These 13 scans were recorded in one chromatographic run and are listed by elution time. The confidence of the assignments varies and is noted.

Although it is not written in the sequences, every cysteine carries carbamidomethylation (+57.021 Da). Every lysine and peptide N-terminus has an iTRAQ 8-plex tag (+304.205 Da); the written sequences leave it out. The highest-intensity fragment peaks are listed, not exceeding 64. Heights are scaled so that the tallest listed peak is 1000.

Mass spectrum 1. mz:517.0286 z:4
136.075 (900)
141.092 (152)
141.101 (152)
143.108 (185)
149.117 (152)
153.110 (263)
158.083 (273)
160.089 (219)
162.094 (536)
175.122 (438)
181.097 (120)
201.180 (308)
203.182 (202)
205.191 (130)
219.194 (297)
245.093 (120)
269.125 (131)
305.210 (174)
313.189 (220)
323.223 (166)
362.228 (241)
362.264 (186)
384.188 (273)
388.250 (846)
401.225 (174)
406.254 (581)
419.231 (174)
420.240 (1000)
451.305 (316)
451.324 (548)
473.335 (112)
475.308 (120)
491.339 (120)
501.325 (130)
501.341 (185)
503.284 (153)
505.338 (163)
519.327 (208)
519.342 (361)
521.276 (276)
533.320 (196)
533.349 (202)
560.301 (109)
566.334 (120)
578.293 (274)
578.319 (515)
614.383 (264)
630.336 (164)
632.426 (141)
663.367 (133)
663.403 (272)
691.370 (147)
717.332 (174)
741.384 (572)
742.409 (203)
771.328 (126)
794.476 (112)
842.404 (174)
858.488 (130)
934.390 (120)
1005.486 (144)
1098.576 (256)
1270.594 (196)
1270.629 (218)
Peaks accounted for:
  136.075 imm(Y)
  175.122 y1
  305.210 tag ion
  384.188 y3-NH3
  406.254 b1
  501.341 b2-H2O
  519.342 b2
  632.426 b3
  717.332 y13(2+)
  741.384 y7
  1098.576 y10
  1270.629 y12
Best candidate: TIIYGDNSRPSGVPER
Reliability: 0.90
Next best: n/a
Modifications: only the fixed ones; Molecular formula: C82[13C]7H145N26[15N]O29; Precursor mass error: -2.6 ppm; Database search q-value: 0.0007; Observed mass: 2064.085 Da

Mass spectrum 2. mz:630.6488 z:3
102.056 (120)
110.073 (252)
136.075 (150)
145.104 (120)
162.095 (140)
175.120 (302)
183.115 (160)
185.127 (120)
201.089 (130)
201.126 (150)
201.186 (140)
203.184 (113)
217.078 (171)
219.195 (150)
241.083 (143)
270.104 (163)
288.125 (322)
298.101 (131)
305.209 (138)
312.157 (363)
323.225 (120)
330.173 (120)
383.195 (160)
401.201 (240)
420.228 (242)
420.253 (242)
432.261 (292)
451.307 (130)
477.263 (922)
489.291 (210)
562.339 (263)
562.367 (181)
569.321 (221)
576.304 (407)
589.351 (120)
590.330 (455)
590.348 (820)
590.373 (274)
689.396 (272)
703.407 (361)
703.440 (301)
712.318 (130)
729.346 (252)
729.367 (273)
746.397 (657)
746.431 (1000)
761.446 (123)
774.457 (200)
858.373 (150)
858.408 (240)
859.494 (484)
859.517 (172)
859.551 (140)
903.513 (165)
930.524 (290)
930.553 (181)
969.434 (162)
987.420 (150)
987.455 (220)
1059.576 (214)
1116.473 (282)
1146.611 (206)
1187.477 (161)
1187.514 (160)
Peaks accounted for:
  102.056 imm(E)
  110.073 imm(H)
  175.120 y1
  432.261 y4
  477.263 b2
  562.339 a3
  569.321 y5
  590.348 b3
  703.440 b4
  712.318 y6-NH3
  729.346 y6
  774.457 b5
  858.373 y7
  858.408 b13(2+)
  903.513 b6
  969.434 y8-H2O
  987.420 y8
  1116.473 y9
  1187.514 y10
Best candidate: DGLLAEEECHGVTR
Reliability: 0.99
Next best: n/a
Modifications: only the fixed ones; Molecular formula: C71[13C]7H128N23[15N]O28S; Precursor mass error: -0.5 ppm; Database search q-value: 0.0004; Observed mass: 1888.925 Da

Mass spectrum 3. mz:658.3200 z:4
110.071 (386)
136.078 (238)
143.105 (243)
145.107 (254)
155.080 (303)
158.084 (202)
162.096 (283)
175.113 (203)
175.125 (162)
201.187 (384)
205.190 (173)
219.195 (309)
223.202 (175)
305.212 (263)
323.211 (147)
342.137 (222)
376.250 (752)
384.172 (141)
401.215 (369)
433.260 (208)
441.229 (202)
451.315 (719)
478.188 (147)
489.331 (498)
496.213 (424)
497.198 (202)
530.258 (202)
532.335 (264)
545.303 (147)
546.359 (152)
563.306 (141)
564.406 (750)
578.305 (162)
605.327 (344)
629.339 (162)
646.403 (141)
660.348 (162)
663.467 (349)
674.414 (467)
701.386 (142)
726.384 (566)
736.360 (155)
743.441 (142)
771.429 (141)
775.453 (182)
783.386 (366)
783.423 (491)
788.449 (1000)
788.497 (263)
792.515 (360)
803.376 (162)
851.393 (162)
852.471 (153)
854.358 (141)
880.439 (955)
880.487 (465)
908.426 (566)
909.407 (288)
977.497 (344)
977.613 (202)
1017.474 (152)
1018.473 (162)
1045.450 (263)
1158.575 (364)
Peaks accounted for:
  110.071 imm(H)
  305.212 tag ion
  376.250 b1
  401.215 y3
  530.258 y4
  605.327 b4
  726.384 y6
  736.360 b5
  783.386 y7
  851.393 b6
  880.439 y8
  908.426 b7
  977.497 y9
  1017.474 a8
  1018.473 a8 M+1
  1045.450 b8
Best candidate: AGGDMDGHLPGPEDPPGPVEPER
Reliability: 0.90
Next best: n/a
Modifications: only the fixed ones; Molecular formula: C105[13C]7H172N31[15N]O39S; Precursor mass error: +4.7 ppm; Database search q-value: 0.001; Observed mass: 2629.251 Da

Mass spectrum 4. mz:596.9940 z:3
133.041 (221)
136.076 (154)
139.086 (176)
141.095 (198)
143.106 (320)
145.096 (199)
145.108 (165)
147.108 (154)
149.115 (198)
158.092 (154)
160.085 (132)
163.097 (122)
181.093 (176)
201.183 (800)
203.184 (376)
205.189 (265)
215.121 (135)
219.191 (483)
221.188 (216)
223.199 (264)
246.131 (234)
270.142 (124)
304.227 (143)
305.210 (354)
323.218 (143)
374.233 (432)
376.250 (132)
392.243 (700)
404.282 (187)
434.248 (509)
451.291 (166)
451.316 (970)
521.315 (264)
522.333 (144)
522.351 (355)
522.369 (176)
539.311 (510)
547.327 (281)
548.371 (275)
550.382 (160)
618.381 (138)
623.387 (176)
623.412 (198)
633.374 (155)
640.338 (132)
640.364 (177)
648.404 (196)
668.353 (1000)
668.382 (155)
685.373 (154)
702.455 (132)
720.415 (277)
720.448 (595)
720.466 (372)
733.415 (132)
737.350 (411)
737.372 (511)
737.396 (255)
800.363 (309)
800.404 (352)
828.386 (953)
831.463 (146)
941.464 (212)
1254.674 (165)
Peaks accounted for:
  133.041 imm(C(cam))
  270.142 internal-PTA
  305.210 tag ion
  392.243 b1
  451.316 y1
  522.351 y2
  539.311 b2
  623.412 y3
  640.364 a3
  668.353 b3
  702.455 y4-H2O
  720.448 y4
  828.386 b4
  941.464 b5
Best candidate: SFECLQPTAK
Reliability: 0.99
Next best: n/a
Modifications: only the fixed ones; Molecular formula: C65[13C]14H129N19[15N]2O23S; Precursor mass error: -5.6 ppm; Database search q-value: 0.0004; Observed mass: 1787.960 Da

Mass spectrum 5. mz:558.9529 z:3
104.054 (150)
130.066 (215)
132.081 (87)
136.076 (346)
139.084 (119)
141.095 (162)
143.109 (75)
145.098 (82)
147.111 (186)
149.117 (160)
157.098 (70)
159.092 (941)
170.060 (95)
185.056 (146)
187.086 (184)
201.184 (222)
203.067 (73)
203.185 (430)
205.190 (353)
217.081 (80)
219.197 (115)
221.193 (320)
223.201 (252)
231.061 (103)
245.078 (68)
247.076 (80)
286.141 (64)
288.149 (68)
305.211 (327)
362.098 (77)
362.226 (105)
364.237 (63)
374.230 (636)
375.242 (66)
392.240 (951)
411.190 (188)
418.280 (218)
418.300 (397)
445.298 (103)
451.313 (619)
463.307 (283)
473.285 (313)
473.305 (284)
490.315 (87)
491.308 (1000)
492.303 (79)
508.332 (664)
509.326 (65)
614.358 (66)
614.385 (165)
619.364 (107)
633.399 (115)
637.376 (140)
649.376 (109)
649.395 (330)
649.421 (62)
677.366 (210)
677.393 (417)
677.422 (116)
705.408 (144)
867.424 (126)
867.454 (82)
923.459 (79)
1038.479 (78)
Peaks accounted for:
  104.054 imm(M)
  159.092 imm(W)
  305.211 tag ion
  362.098 internal-MDD
  392.240 b1
  451.313 y1
  463.307 a2
  473.305 b2-H2O
  491.308 b2
  508.332 y2
  619.364 y3-H2O
  637.376 y3
  649.395 a3
  677.393 b3
  867.424 y5
  923.459 b5
  1038.479 b6
Best candidate: SVWMDDEGK
Reliability: 0.99
Next best: n/a
Modifications: only the fixed ones; Molecular formula: C59[13C]14H115N17[15N]2O23S; Precursor mass error: -10.5 ppm; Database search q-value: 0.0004; Observed mass: 1673.837 Da

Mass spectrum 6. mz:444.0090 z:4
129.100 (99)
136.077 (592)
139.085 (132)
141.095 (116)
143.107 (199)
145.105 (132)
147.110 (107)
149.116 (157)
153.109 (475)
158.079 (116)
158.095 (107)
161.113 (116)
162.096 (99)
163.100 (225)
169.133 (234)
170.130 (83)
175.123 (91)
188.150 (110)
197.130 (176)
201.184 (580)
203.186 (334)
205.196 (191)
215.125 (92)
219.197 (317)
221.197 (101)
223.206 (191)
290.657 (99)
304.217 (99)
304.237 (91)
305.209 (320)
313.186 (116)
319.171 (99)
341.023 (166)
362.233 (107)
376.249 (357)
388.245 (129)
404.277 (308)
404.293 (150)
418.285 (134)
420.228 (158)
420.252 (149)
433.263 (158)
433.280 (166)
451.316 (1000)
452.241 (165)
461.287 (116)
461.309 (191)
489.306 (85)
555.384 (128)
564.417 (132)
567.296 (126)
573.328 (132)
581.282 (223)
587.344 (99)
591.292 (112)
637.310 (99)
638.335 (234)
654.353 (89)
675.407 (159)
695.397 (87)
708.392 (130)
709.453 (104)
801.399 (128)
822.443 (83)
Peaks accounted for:
  136.077 imm(Y)
  433.263 b1
  451.316 y1
  573.328 b3-CH4SO
Best candidate: QM[+15.9949]GYPVLNVK
Reliability: 0.60
Next best: anything else (confidence 0.40)
Observed mass: 1772.007 Da

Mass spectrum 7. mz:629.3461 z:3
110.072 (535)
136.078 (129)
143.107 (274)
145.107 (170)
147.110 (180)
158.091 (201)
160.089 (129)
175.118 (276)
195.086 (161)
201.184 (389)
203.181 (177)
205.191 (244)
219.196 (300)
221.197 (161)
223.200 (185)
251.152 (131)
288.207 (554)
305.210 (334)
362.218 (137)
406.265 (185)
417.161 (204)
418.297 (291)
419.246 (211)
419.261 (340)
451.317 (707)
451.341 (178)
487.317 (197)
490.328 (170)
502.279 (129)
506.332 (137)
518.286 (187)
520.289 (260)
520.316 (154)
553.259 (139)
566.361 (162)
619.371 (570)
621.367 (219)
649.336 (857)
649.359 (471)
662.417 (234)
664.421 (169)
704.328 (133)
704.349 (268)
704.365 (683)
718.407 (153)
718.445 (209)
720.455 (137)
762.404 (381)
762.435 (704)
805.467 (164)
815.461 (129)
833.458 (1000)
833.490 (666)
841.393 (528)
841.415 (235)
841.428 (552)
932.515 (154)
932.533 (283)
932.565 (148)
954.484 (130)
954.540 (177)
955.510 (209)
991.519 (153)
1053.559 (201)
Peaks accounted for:
  110.072 imm(H)
  158.091 y1-NH3
  175.118 y1
  288.207 y2
  305.210 tag ion
  417.161 internal-GETE
  419.261 b1
  518.286 y4
  649.336 b3
  704.365 y6
  762.435 b4
  805.467 a5
  815.461 b5-H2O
  833.458 b5
  841.415 y7
  932.533 b6
  954.484 y8
  1053.559 y9
Best candidate: NTELAVLHGETEIR
Reliability: 0.99
Next best: n/a
Modifications: only the fixed ones; Molecular formula: C74[13C]7H136N23[15N]O27; Precursor mass error: -2.5 ppm; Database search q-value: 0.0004; Observed mass: 1885.016 Da

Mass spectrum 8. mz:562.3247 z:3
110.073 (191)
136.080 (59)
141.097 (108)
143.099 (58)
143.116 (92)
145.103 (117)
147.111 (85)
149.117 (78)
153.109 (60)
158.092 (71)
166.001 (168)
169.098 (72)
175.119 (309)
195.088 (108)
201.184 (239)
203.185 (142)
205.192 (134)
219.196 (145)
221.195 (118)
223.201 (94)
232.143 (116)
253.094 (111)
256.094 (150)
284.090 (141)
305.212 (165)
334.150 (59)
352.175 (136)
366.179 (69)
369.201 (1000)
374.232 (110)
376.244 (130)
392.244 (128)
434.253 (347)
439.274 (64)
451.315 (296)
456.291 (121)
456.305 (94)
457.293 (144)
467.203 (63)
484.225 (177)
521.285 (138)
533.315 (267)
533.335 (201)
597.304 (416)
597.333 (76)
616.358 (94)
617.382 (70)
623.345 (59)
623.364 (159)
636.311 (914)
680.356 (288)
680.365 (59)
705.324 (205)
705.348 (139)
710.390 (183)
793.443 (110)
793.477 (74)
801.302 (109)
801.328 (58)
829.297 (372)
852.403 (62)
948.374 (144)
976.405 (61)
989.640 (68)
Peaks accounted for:
  305.212 tag ion
  434.253 b1
  451.315 y1
  616.358 b3-CH4SO
  623.364 y3
  680.356 b3
  793.443 b4
Best candidate: EVM[+15.9949]LVGIGDK
Reliability: 0.90
Next best: n/a
Modifications: oxidation on M3; Molecular formula: C60[13C]14H129N17[15N]2O22S; Precursor mass error: -10.0 ppm; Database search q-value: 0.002; Observed mass: 1683.952 Da

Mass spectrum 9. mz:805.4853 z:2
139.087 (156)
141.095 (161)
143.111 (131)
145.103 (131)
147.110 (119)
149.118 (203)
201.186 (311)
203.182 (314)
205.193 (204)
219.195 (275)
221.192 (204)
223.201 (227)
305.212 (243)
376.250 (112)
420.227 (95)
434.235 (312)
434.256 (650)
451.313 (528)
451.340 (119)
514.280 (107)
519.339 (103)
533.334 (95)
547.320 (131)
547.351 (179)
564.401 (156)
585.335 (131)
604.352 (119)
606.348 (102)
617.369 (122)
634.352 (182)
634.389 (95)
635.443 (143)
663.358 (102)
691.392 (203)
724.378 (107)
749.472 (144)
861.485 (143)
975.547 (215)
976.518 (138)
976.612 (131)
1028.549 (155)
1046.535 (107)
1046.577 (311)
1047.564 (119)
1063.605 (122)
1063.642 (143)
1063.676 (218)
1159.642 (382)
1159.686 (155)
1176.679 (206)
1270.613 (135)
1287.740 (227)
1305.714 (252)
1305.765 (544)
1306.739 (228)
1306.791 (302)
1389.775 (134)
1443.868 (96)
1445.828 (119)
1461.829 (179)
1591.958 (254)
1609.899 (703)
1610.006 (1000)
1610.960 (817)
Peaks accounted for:
  305.212 tag ion
  434.256 b1
  451.313 y1
  519.339 a2
  564.401 y2
  635.443 y3
  691.392 b4
  749.472 y4
  861.485 b6
  975.547 b7
  976.612 y7
  1028.549 b8-H2O
  1046.577 b8
  1063.642 y8
  1159.642 b9
  1159.686 y9-NH3
Best candidate: ELSGLGNALK
Reliability: 0.99
Next best: n/a
Modifications: only the fixed ones; Molecular formula: C57[13C]14H124N18[15N]2O21; Precursor mass error: -6.2 ppm; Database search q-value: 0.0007; Observed mass: 1608.956 Da

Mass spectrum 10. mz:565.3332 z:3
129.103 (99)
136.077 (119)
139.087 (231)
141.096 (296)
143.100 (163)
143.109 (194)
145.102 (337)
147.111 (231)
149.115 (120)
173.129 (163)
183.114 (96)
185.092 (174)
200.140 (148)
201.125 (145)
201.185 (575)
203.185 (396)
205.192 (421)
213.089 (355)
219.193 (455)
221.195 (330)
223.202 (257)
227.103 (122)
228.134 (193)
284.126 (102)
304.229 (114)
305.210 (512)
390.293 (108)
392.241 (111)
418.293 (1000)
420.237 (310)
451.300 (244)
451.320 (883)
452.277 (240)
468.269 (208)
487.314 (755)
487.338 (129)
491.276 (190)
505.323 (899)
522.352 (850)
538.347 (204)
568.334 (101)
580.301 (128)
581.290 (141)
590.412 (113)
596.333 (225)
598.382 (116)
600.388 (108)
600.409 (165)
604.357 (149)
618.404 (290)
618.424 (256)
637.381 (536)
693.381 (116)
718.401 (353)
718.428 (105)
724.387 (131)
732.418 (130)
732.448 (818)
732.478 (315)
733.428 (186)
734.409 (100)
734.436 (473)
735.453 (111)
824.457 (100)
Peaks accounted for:
  305.210 tag ion
  390.293 a1
  418.293 b1
  451.320 y1
  487.314 b2-H2O
  505.323 b2
  522.352 y2
  590.412 a3
  600.409 b3-H2O
  618.404 b3
  637.381 y3
  732.448 b4
  734.436 y4
Best candidate: LSLNIDPDAK
Reliability: 0.99
Next best: n/a
Modifications: only the fixed ones; Molecular formula: C61[13C]14H128N18[15N]2O23; Precursor mass error: -5.5 ppm; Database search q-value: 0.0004; Observed mass: 1692.978 Da

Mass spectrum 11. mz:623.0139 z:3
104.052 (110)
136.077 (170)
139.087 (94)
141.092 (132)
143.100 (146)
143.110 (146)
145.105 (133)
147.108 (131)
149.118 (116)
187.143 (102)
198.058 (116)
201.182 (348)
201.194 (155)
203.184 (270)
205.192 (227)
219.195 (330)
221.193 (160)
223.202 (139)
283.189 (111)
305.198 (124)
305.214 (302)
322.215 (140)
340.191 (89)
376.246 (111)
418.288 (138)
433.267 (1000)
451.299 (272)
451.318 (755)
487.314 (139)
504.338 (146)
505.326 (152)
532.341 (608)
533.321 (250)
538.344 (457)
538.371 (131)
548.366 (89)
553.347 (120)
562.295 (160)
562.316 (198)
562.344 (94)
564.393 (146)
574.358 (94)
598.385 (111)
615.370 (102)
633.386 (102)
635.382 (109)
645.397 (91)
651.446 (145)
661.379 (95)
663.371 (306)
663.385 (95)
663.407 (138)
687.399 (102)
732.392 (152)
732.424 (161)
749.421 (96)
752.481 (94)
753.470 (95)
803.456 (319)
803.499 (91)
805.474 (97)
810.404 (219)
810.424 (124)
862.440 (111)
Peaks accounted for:
  104.052 imm(M)
  305.214 tag ion
  433.267 b1
  451.318 y1
  504.338 a2
  532.341 b2
  538.344 y2
  635.382 a3
  651.446 y3
  663.385 b3
  752.481 y4
  810.424 b4
Best candidate: QVMM[+15.9949]FSATLSK
Reliability: 0.75
Next best: QVM[+15.9949]MFSATLSK (confidence 0.25)
The fragments leave the site open.
Observed mass: 1866.020 Da

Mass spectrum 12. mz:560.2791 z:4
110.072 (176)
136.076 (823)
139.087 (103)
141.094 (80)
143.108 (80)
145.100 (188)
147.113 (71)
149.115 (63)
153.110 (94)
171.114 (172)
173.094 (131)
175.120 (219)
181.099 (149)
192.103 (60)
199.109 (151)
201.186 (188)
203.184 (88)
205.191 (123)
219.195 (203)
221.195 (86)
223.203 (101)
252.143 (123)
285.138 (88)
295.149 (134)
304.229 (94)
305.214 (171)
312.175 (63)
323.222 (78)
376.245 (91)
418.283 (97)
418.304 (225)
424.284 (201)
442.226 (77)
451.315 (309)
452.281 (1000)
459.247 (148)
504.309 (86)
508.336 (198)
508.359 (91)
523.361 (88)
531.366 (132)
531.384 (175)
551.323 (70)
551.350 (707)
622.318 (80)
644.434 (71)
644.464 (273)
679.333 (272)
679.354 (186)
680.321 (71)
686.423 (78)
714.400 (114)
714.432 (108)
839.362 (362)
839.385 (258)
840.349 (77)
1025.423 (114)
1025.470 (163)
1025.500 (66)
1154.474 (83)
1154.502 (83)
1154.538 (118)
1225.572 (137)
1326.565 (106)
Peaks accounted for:
  110.072 imm(H)
  136.076 imm(Y)
  171.114 internal-TP-CO
  173.094 internal-TA
  175.120 y1
  181.099 internal-TP-H2O
  199.109 internal-TP
  295.149 y2-NH3
  305.214 tag ion
  312.175 y2
  424.284 a1
  442.226 y3-NH3
  452.281 b1
  459.247 y3
  523.361 a2
  551.350 b2
  622.318 y4
  679.333 y5
  686.423 a3
  714.400 b3
  839.362 y6
  1025.470 y8
  1154.502 y9
  1326.565 y11
Best candidate: FVYTPTAESVCGYFHR
Reliability: 0.99
Next best: n/a
Modifications: only the fixed ones; Molecular formula: C96[13C]7H148N25[15N]O28S; Precursor mass error: -0.4 ppm; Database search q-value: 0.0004; Observed mass: 2237.087 Da

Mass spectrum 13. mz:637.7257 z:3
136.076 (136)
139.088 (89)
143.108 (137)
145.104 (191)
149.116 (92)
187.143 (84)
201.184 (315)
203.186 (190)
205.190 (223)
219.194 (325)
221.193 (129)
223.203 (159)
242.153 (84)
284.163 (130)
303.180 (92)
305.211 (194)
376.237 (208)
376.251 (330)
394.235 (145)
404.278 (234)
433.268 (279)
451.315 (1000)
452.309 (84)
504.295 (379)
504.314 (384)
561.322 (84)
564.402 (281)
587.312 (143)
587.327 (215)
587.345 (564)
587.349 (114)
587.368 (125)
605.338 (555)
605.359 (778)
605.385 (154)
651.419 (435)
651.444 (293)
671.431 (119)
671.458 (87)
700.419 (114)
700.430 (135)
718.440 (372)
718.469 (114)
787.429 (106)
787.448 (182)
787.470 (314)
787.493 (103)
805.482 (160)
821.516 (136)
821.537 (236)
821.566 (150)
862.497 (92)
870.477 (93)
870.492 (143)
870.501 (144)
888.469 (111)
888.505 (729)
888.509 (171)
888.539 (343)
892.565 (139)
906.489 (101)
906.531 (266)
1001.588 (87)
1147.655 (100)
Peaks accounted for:
  305.211 tag ion
  376.251 b1
  433.268 b2
  451.315 y1
  504.314 b3
  564.402 y2
  587.345 b4-H2O
  605.359 b4
  651.444 y3
  700.430 b5-H2O
  718.440 b5
  787.470 b6-H2O
  805.482 b6
  821.537 y5
  888.509 b7-H2O
  892.565 y6
  906.531 b7
  1001.588 b8-H2O
  1147.655 b10
Best candidate: AGATISTLAGLSLK
Reliability: 0.99
Next best: n/a
Modifications: only the fixed ones; Molecular formula: C71[13C]14H151N21[15N]2O25; Precursor mass error: -5.7 ppm; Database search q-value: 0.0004; Observed mass: 1910.155 Da

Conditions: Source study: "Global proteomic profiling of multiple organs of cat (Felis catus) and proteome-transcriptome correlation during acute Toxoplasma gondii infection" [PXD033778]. Sample source (organism): Felis catus. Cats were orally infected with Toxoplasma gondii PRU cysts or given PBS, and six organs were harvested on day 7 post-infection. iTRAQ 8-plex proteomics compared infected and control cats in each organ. Sample details: time: 7 days post-infection. Protein digestion was performed with trypsin. Acquisition instrument: TripleTOF 5600.